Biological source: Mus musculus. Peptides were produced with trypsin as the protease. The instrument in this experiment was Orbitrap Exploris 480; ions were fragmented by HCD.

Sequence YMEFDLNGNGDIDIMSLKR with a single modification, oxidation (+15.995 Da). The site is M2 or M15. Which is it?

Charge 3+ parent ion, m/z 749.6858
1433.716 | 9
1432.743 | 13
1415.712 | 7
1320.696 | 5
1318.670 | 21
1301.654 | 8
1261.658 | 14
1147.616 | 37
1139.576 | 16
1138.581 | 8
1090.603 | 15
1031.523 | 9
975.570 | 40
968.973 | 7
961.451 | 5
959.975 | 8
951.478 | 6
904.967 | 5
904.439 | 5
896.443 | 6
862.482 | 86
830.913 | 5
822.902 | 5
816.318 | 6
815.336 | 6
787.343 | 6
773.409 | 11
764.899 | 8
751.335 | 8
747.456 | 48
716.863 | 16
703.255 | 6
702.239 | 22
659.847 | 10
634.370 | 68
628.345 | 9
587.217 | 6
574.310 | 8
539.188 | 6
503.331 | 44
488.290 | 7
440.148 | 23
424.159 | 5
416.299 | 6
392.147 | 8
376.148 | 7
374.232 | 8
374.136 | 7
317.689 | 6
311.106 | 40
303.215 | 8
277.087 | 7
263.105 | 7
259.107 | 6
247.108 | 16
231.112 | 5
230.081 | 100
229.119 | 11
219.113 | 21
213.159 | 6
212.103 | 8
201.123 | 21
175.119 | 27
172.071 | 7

What is seen for y_5+ at 634.370, y_6+ at 747.456 and y_7+ at 862.482 fits M2 and does not fit M15. YM(+15.99)EFDLNGNGDIDIMSLKR, with M2 as the site.

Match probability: 99%
Explained peaks:
175.119,y_1+ +R
303.215,y_2+ +K
416.299,y_3+ +L
503.331,y_4+ +S
634.370,y_5+ +M
317.689,y_5++
747.456,y_6+ +I
374.232,y_6++
862.482,y_7+ +D
975.570,y_8+ +I
488.290,y_8++
1090.603,y_9+ +D
1147.616,y_10+ +G
574.310,y_10++
1261.658,y_11+ +N
1318.670,y_12+ +G
659.847,y_12++
1432.743,y_13+ +N
716.863,y_13++
773.409,y_14++ +L
830.913,y_15++ +D
904.439,y_16++ +F
968.973,y_17++ +E
311.106,b_2+ +YM(+15.99)
440.148,b_3+ +E
587.217,b_4+ +F
702.239,b_5+ +D
815.336,b_6+ +L
1301.654,y_12-NH3+
1415.712,y_13-NH3+
764.899,y_14-NH3++
959.975,y_17-H2O++
247.108,b_2-CH4SO+
376.148,b_3-CH4SO+
751.335,b_6-CH4SO+
172.071,internal NG
201.123,internal SL
229.119,internal DL
263.105,internal FD
277.087,internal M(+15.99)E
374.136,internal EFD-H2O
392.147,internal EFD